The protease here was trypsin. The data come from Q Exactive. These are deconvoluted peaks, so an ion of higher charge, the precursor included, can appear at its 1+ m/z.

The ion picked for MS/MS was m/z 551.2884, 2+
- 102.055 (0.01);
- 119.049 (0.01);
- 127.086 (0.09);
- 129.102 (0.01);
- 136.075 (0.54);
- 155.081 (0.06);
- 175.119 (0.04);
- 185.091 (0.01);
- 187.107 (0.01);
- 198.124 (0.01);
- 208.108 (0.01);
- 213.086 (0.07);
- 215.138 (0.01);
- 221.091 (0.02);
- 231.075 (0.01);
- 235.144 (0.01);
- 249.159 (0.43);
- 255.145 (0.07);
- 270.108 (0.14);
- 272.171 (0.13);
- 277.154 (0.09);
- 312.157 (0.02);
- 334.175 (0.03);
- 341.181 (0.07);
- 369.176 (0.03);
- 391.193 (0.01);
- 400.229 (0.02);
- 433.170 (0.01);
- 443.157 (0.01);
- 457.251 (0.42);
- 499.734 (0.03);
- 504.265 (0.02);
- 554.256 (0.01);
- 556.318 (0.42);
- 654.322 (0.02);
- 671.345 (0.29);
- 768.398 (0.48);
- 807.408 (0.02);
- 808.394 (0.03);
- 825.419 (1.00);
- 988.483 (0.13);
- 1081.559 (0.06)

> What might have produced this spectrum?
LYGPDVGQPR [almost certain, 99%]

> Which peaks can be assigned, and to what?
- 127.086: internal-GP-CO
- 136.075: imm Y
- 155.081: internal-GP
- 175.119: y1
- 185.091: internal-PD-CO
- 213.086: internal-PD
- 221.091: internal-YG
- 249.159: a2
- 255.145: y2-NH3
- 270.108: internal-GPD
- 272.171: y2
- 277.154: b2
- 312.157: internal-PDV
- 334.175: b3
- 369.176: internal-GPDV
- 400.229: y3
- 433.170: internal-YGPD
- 457.251: y4
- 556.318: y5
- 654.322: y6-NH3
- 671.345: y6
- 768.398: y7
- 807.408: y8-H2O
- 808.394: y8-NH3
- 825.419: y8
- 988.483: y9

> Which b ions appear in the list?
b2 and b3.